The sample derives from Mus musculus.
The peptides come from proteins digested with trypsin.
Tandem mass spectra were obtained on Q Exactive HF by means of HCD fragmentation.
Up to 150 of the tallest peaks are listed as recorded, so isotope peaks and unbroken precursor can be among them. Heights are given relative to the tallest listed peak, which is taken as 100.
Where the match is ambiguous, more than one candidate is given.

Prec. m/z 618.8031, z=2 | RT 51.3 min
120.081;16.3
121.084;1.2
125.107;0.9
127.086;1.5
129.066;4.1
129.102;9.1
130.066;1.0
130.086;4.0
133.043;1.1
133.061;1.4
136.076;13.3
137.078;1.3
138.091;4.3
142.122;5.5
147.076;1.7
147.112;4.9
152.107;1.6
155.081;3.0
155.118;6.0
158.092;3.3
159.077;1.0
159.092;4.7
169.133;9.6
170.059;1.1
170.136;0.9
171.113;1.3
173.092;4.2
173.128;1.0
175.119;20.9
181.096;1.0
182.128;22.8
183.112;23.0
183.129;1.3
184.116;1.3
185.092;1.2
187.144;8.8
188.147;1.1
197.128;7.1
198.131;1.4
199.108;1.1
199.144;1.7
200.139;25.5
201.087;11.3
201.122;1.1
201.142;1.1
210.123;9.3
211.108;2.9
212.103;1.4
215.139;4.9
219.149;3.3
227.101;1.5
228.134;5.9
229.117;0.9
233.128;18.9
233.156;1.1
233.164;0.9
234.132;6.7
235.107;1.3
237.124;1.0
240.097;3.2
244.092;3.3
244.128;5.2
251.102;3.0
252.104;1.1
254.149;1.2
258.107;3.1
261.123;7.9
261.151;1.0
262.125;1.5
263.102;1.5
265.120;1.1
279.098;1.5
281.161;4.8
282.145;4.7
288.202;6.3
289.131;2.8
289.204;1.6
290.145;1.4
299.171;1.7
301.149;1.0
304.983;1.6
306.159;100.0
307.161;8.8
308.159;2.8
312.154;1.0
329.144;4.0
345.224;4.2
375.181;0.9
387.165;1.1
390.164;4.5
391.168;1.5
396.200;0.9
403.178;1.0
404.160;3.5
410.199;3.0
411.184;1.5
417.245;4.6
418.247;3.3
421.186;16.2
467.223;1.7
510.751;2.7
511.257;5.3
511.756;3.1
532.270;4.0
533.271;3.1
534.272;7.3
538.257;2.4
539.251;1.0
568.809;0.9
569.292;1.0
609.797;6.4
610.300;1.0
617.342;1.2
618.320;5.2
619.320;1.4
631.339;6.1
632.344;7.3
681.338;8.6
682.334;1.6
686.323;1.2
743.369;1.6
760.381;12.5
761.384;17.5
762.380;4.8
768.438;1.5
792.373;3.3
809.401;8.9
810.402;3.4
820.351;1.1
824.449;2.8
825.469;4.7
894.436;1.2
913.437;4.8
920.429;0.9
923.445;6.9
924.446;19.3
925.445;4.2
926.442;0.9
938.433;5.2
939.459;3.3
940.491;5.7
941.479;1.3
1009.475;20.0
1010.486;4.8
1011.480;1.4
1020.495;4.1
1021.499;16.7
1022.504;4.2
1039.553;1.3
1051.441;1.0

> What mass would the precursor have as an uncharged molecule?
M = (m/z − 1.00728) × 2 = 1235.592 Da.

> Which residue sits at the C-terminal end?
Arginine, symbol R.

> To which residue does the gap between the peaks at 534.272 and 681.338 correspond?
The interval measures 147.066 and matches phenylalanine (F), residue mass 147.068.

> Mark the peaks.
120.081 (imm F), 121.084 (imm F iso1), 158.092 (y1-NH3), 171.113 (int. VA), 173.092 (int. AE-CO), 175.119 (y1), 200.139 (a2), 201.087 (int. AE), 201.122 (int. LN[Deamidated]-CO), 201.142 (a2 iso1), 210.123 (b2-H2O), 211.108 (b2-NH3), 228.134 (b2), 229.117 (int. LN[Deamidated]), 240.097 (int. EQ-H2O), 258.107 (int. EQ), 281.161 (b3-H2O), 282.145 (b3-NH3), 289.131 (y2-NH3), 299.171 (b3), 306.159 (y2), 307.161 (y2 iso1), 329.144 (int. AEQ), 403.178 (y3-H2O), 404.160 (y3-NH3), 410.199 (b4-H2O), 411.184 (b4-NH3), 421.186 (y3), 534.272 (y4), 538.257 (b5-H2O), 609.797 (prec-H2O(2+)), 610.300 (prec-H2O(2+) iso1), 681.338 (y5), 792.373 (y6-NH3), 809.401 (y6), 810.402 (y6 iso1), 913.437 (b8-H2O), 920.429 (y7-H2O), 938.433 (y7), 1009.475 (y8), 1010.486 (y8 iso1), 1011.480 (y8 iso2)

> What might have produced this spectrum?
QVAEQFLN[Deamidated]MR
Certainty: firm

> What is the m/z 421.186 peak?
m/z: 421.186 | Ion: y3 | Description: the last 3 residues (NMR), charge 1+

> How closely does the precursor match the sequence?
The deviation from the calculated m/z of 618.8057 is -4.2 ppm.

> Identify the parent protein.
Cytochrome b-c1 complex subunit 2, mitochondrial (Uqcrc2, Q9DB77), residues 232 to 241.